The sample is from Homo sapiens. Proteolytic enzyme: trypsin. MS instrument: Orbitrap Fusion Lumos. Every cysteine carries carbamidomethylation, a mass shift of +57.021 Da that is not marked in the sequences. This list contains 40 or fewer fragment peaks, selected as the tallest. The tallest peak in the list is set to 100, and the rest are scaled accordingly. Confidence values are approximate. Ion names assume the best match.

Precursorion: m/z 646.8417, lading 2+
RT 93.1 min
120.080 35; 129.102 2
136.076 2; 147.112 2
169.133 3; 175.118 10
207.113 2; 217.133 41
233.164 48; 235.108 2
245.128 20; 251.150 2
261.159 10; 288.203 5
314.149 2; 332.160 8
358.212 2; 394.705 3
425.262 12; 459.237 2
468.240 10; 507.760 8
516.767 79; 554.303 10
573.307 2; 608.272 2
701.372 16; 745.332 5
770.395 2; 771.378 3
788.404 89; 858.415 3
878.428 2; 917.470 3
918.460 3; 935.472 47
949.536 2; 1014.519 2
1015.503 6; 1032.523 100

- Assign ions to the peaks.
  y1 175.118, y2 288.203, y3 425.262, y4 554.303, y5 701.372, y6 788.404, y6++ 394.705, y7 935.472, y7++ 468.240, y8 1032.523, y8++ 516.767, y9++ 573.307, b2 261.159, b3 358.212, y6-H2O 770.395, y6-NH3 771.378, y7-H2O 917.470, y7-H2O++ 459.237, y8-H2O 1014.519, y8-NH3 1015.503, y8-H2O++ 507.760, a2 233.164, FS-CO internal 207.113, PF-CO internal 217.133, FS internal 235.108, PF internal 245.128, HI internal 251.150, PFS-H2O internal 314.149, PFS internal 332.160, PFSFE internal 608.272, PFSFEH internal 745.332, immonium F 120.080

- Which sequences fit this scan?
  * FLPFSFEHIR (near certain, 99%)

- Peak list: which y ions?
  y1, y2, y3, y4, y5, y6, y7, y8 and y9.

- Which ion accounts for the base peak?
  The ion y8 accounts for m/z 1032.523: the last 8 residues (PFSFEHIR), charge 1+.

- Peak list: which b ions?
  b2 and b3.

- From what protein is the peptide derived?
  V-type proton ATPase 116 kDa subunit a 1 (ATP6V0A1, Q93050), residues 822 to 831.